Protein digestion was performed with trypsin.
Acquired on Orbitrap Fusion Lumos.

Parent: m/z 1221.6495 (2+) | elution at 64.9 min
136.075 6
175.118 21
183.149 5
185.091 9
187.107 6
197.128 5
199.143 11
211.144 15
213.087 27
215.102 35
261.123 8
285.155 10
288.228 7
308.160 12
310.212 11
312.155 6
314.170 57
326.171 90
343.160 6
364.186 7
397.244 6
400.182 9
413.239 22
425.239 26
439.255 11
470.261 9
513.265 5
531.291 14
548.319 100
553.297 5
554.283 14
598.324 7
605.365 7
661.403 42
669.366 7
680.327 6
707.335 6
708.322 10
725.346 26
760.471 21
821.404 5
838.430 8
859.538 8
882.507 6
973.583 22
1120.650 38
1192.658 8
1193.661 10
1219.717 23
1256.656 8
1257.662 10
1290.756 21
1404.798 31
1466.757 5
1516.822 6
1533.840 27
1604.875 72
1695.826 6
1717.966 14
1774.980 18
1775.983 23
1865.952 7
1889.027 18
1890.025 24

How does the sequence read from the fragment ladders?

Taking the precursor at m/z 1221.6495 with its charge of 2+, we get a neutral mass of 2441.284 Da.

Beginning at water plus a proton (19.018), read the y ions from the C-terminus:
y1 175.118: +156.100 = R
y(n) 548.319: +373.201 = an open gap
y(n) 661.403: +113.084 = L/I
y(n) 760.471: +99.068 = V
y(n) 859.538: +99.067 = V
y(n) 973.583: +114.045 = N
y(n) 1120.650: +147.067 = F
y(n) 1219.717: +99.067 = V
y(n) 1290.756: +71.039 = A
y(n) 1404.798: +114.042 = N
y(n) 1533.840: +129.042 = E
y(n) 1604.875: +71.035 = A
y(n) 1717.966: +113.091 = L/I
y(n) 1774.980: +57.014 = G
y(n) 1889.027: +114.047 = N
Between the last y ion and the whole peptide (MH+): 553.26 = an open gap

From the N-terminus, the b series, with one proton (1.007) as its origin:
b2 213.087: +212.080 = tentatively D + P, order unknown
b3 326.171: +113.084 = L/I
b4 425.239: +99.068 = V
b5 554.283: +129.044 = E
b7 725.346: +171.063 = tentatively G + N, order unknown
b8 838.430: +113.084 = L/I

These steps get as far as <gap 212.080>LVENGLAENAVFNVVL<gap 373.201>R, leaving the gaps open. L stands for leucine or isoleucine, which have the same mass.

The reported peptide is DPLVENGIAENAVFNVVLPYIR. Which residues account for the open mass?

212.080: DP, 212.080 by calculation
373.201: PYI, 373.200 by calculation
Its calculated mass is 2441.295 Da, and the precursor gives 2441.284.

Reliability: 0.99
Labelled peaks:
y(4) 548.319
b(3) 326.171
y(14) 1604.875
internal IAE 314.170
y(5) 661.403
y(9) 1120.650
y(12) 1404.798
y(13) 1533.840
b(2) 213.087
b(4) 425.239
b(7) 725.346
y(17) M+1 1890.025
y(10) 1219.717
y(16) M+1 1775.983
y(8) 973.583
y(1) 175.118
y(6) 760.471
y(11) 1290.756
y(17) 1889.027
y(16) 1774.980
internal PL 211.144
y(4)-17 531.291
y(15) 1717.966
b(5) 554.283
b(3)-18 308.160
internal PLV 310.212
internal PLVE 439.255
internal VV 199.143
internal NGI 285.155
b(7)-17 708.322
internal VENG 400.182
a(2) 185.091
y(7) 859.538
b(8) 838.430
internal PY 261.123
internal VEN 343.160
b(7)-18 707.335
immonium Y 136.075
y(13)-17 1516.822
a(4) 397.244
internal PLVEN 553.297
internal PL-28 183.149
b(8)-17 821.404